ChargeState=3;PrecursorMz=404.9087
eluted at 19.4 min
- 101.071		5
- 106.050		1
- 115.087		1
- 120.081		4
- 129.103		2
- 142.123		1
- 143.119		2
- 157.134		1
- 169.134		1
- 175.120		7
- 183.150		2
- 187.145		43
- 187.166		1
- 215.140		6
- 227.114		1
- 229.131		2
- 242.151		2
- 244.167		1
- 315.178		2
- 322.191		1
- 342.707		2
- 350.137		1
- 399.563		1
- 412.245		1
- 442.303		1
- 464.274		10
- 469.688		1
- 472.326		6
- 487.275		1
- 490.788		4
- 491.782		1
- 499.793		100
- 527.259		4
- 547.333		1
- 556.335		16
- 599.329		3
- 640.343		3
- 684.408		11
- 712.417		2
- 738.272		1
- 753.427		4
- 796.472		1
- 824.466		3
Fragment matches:
y1: 175.120
y4: 472.326
y6: 684.408
y6²⁺: 342.707
y8²⁺: 464.274
y9²⁺: 499.793
y10²⁺: 556.335
b2: 215.140
y2-NH3: 229.131
y7-NH3²⁺: 412.245
y9-H2O²⁺: 490.788
y10-H2O²⁺: 547.333
a2: 187.145
ASR internal: 315.178
Likeliest peptide: TLASRPDLLAR
Confidence: 0.99
PTMs: none
Intensity explained: 79%
Stretches of unproven order: S4-R5, P6-D7, L8-A10

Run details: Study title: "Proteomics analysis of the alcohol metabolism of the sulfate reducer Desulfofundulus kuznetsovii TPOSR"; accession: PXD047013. Sampled organism(s): Desulfofundulus sp. TPOSR. Sample conditions: strain: TPOSR (DSM 110707); genome: GCF_011393055.1; material: cells; treatment: lactate (20 mM) as electron donor; time: mid-exponential phase. Proteolysis was carried out with trypsin. Acquisition: HCD on Orbitrap Exploris 480.